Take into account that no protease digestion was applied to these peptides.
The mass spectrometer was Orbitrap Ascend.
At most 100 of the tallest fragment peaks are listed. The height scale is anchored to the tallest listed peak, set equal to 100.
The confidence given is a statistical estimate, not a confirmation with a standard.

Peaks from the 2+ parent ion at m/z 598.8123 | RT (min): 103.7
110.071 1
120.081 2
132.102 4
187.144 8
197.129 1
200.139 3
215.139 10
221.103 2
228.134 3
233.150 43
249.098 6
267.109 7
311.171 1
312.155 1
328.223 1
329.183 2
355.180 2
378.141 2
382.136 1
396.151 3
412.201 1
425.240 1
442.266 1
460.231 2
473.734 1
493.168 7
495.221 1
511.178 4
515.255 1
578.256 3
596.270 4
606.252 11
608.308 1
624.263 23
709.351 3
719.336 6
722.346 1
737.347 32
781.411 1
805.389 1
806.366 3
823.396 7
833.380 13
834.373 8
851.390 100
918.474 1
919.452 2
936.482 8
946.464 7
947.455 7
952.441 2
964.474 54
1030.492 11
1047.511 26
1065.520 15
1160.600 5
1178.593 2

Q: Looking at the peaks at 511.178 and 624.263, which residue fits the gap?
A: Observed difference: 113.085. Matching residue: leucine or isoleucine (L/I). Residue mass: 113.084.

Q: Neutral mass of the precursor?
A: That works out to 1195.610 Da: (m/z − 1.00728) × 2.

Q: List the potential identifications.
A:
1. EHEDLLNITL	0.99

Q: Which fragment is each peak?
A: 132.102 (y1 +L), 233.150 (y2 +T), 267.109 (b2 +EH), 396.151 (b3 +E), 511.178 (b4 +D), 624.263 (b5 +L), 737.347 (b6 +L), 851.390 (b7 +N), 964.474 (b8 +I), 1065.520 (b9 +T), 215.139 (y2-H2O), 328.223 (y3-H2O), 442.266 (y4-H2O), 249.098 (b2-H2O), 378.141 (b3-H2O), 493.168 (b4-H2O), 606.252 (b5-H2O), 719.336 (b6-H2O), 833.380 (b7-H2O), 946.464 (b8-H2O), 947.455 (b8-NH3), 473.734 (b8-H2O^2), 1047.511 (b9-H2O), 596.270 (a5), 709.351 (a6), 823.396 (a7), 936.482 (a8), 200.139 (internal LN-CO), 228.134 (internal LN), 311.171 (internal NIT-H2O), 329.183 (internal NIT), 382.136 (internal HED), 495.221 (internal HEDL), 110.071 (immonium H)

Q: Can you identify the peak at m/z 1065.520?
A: Peak m/z 1065.520 -> b9: the first 9 residues (EHEDLLNIT), charge 1+.

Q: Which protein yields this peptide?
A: Kinesin-associated protein 3 (KIFAP3, Q92845), residues 356 to 365.

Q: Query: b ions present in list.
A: b2, b3, b4, b5, b6, b7, b8 and b9.

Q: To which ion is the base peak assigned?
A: That's b7 at m/z 851.390, in other words the first 7 residues (EHEDLLN), charge 1+.